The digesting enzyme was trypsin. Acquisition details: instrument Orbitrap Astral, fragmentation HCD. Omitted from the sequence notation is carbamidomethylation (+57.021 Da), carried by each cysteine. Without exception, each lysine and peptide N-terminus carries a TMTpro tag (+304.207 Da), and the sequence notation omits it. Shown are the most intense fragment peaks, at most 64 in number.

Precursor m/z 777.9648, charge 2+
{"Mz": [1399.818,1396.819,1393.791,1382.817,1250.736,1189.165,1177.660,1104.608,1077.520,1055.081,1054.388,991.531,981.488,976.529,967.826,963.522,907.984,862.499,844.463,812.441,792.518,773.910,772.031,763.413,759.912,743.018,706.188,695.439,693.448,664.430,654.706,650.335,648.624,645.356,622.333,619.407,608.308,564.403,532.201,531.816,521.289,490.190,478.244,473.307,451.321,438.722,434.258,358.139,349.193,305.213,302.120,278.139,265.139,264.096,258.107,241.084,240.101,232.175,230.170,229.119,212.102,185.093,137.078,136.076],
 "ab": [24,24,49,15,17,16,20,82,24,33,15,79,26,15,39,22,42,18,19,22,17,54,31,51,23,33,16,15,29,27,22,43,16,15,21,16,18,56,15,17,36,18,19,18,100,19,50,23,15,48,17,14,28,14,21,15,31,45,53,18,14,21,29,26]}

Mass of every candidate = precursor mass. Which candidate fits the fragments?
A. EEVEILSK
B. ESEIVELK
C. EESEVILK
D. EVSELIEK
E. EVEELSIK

It's B: ESEIVELK.

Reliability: secure
Labelled peaks: tag ion at 305.213, b1 at 434.258, y1 at 451.321, b2 at 521.289, y2 at 564.403, a3 at 622.333, b3 at 650.335, y3 at 693.448, b4 at 763.413, y4 at 792.518, b5-18 at 844.463, b5 at 862.499, b6 at 991.531, b7 at 1104.608